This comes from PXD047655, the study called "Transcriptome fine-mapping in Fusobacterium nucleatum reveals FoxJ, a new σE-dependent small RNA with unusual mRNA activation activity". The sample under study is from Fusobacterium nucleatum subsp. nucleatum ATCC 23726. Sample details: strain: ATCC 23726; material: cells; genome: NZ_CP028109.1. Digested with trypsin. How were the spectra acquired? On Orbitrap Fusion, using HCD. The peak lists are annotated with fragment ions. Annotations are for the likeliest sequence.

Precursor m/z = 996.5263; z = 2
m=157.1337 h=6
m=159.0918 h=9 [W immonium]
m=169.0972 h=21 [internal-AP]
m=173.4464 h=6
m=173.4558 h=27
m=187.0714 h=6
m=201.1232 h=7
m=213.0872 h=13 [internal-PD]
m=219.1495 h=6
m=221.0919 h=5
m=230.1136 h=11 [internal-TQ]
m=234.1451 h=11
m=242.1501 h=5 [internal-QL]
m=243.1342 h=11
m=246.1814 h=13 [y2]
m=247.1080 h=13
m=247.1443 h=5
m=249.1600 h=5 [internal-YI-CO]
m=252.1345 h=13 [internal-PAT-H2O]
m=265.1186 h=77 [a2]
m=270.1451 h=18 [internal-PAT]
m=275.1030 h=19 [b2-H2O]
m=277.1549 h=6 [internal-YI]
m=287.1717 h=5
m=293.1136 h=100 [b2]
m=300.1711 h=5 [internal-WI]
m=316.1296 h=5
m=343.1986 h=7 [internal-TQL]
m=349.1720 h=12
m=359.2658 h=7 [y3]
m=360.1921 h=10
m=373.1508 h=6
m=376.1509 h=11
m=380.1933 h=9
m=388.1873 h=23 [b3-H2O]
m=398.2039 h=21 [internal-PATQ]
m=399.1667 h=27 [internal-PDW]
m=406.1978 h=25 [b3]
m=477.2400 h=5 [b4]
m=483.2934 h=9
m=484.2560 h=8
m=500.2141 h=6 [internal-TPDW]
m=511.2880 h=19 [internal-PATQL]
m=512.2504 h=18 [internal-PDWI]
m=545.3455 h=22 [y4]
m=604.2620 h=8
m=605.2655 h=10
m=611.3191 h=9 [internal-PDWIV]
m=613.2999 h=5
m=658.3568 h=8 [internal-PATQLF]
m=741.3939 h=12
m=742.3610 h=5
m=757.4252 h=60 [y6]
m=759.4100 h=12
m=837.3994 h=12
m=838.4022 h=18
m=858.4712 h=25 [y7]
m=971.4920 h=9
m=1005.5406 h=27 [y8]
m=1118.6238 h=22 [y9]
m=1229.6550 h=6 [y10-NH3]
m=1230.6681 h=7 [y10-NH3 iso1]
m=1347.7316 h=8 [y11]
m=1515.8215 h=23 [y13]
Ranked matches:
1) EYIAPATQLFTPDWIVK (confident)
PTMs: none
Molecular formula: C96H142N20O26
Error: -1.2 ppm
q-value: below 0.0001
Protein match: site-specific DNA-methyltransferase (adenine-specific) (HMPREF0397_1331, D5RDP6)
Location: 234-250
Organism: Fusobacterium nucleatum
Observed mass: 1991.038 Da
Residues the ladder does not order: E1-Y2, P5-A6, T7-Q8, P12-D13, V16-K17